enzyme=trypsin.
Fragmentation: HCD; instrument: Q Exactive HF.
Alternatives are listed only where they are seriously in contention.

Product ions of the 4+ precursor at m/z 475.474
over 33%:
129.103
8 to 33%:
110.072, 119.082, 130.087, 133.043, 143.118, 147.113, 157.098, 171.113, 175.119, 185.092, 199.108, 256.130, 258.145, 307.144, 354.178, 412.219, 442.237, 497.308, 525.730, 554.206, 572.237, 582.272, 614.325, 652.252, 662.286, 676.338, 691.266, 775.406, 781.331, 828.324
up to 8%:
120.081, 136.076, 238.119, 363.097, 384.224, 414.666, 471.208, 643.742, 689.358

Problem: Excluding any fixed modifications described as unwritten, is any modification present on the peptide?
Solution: Yes, modified as follows: carbamidomethylation on C7, carbamidomethylation on C14 and carbamidomethylation on C15.

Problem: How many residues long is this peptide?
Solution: 16 residues.

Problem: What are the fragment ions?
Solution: 147.113 [y1], 307.144 [y2], 554.206 [y4], 691.266 [y5], 828.324 [y6], 414.666 [y6++], 471.208 [y7++], 572.237 [y9++], 652.252 [y10++], 497.308 [b5], 129.103 [y1-H2O], 130.087 [y1-NH3], 643.742 [y10-NH3++], 238.119 [internal PSA-H2O], 256.130 [internal PSA], 258.145 [internal SAV], 363.097 [internal C[+57.0215]SD], 384.224 [internal KPSA], 110.072 [Imm-H], 133.043 [Imm-C(cam)]

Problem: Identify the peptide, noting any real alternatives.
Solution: LKPSAVC[+57.0215]SDLHHSC[+57.0215]C[+57.0215]K [secure]